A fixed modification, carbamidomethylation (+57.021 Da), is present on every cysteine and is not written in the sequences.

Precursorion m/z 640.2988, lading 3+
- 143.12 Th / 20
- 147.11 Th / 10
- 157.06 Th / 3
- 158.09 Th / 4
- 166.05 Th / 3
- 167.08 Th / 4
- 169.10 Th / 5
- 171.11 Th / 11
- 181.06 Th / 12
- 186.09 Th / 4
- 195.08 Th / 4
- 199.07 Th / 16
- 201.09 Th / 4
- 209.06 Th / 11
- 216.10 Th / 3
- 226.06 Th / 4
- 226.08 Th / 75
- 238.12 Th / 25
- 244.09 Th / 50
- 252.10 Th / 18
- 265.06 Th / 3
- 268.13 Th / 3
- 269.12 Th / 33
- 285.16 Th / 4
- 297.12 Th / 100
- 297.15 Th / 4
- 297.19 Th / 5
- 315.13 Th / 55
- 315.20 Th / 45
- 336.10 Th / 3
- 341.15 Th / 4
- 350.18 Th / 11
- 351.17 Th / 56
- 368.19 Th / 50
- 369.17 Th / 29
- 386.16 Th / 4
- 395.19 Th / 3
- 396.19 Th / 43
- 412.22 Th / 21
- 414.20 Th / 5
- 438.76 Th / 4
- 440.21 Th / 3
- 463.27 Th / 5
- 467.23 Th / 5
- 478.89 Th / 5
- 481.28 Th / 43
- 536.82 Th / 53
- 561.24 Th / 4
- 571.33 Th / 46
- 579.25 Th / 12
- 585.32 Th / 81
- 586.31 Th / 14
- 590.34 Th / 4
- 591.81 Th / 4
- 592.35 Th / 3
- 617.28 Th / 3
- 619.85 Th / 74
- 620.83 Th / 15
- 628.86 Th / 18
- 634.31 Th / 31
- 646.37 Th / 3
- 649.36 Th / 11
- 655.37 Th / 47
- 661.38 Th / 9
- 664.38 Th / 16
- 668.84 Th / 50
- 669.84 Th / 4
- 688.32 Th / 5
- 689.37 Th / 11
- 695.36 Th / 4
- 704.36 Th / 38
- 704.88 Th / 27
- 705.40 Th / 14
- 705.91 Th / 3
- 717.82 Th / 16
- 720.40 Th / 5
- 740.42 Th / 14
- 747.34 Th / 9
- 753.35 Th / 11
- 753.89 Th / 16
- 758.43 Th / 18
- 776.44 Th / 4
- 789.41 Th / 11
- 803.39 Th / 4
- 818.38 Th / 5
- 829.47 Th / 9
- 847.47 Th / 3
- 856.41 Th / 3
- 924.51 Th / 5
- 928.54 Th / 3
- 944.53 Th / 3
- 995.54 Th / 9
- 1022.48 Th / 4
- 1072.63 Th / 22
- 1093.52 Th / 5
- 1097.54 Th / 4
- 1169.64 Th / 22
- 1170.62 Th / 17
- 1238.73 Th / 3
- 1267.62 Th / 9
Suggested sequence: ENAVAPS(+79.97)PVRAPAPS(+79.97)PAK - 99%
Elemental formula: C77H129N23O30P2 | Error: -0.3 ppm | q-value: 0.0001 | Measured neutral mass: 1917.875 Da | Residues whose order the peaks leave open: E1-N2, P6-R10, P12-A13, P14-S15, P16-A17
Fragment assignments: b3-18 = 297.12, b2-18 = 226.08, b3 = 315.13, y11-98^2 = 536.82, b2 = 244.09, y13-98^2 = 668.84, y3 = 315.20, y5-98 = 481.28, b4-18 = 396.19, y14-98^2 = 704.36, y11-98 = 1072.63, internal AV-28 = 143.12, y15-98^2 = 753.89, y13^2 = 717.82, b12-98^2 = 586.31, y5 = 579.25, internal AV = 171.11, y16-98^2 = 789.41, y7-98 = 649.36, y14^2 = 753.35, y1 = 147.11, y7 = 747.34, b5-18 = 467.23, y8-98 = 720.40, internal AP = 169.10, y3-18 = 297.19, y8 = 818.38, internal PS(+79.97)PVRA = 688.32, b4 = 414.20, internal NAV = 285.16, internal NA = 186.09, y5-18 = 561.24, internal NA-28 = 158.09, y9-98^2 = 438.76, a2 = 216.10, internal APS(+79.97) = 336.10, internal PS(+79.97)PVR = 617.28, internal PVRAPA = 592.35, internal PS(+79.97) = 265.06

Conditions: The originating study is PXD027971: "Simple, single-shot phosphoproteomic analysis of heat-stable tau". Species in the dataset: Macaca mulatta and Rattus norvegicus. Proteins were digested with trypsin. Instrument = Q Exactive.